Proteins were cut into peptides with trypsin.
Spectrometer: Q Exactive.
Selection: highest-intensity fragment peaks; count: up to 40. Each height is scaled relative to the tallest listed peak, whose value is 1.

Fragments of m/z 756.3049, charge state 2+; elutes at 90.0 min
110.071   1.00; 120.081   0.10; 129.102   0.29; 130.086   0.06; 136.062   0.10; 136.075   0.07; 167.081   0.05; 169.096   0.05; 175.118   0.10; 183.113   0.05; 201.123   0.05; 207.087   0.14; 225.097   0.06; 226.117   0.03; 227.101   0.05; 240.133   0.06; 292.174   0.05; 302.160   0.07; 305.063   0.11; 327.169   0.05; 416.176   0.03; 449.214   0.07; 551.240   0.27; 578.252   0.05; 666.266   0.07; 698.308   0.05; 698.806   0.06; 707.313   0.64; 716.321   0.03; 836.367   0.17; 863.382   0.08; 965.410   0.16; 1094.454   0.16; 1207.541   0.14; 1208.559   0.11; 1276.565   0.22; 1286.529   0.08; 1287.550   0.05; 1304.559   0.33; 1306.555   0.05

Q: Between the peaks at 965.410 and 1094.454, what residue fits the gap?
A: They sit 129.044 apart, and that matches glutamate (E) (residue mass 129.043).

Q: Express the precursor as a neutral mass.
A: 1510.595 Da = 2 × (m/z − 1.00728).

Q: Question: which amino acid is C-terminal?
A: R = arginine.

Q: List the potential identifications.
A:
1. HS[Phospho]LEEGLDMMNR (99%)

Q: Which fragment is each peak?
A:
H immonium 110.071
y1 175.118
b2-H3PO4 207.087
b2 305.063
b4-H3PO4 449.214
y4 551.240
b5-H3PO4 578.252
y5 666.266
p-H3PO4++ 707.313
y7 836.367
b8-H3PO4 863.382
y8 965.410
y9 1094.454
y10 1207.541
y11-H3PO4 1276.565

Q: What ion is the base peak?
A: m/z 110.071 represents H immonium, namely the immonium ion of histidine.

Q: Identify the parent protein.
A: Family with sequence similarity 122B isoform 1 (FAM122B, H9Z5R7, Macaca mulatta), residues 57 to 68.

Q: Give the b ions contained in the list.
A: b2.

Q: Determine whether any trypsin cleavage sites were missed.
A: Count: 0.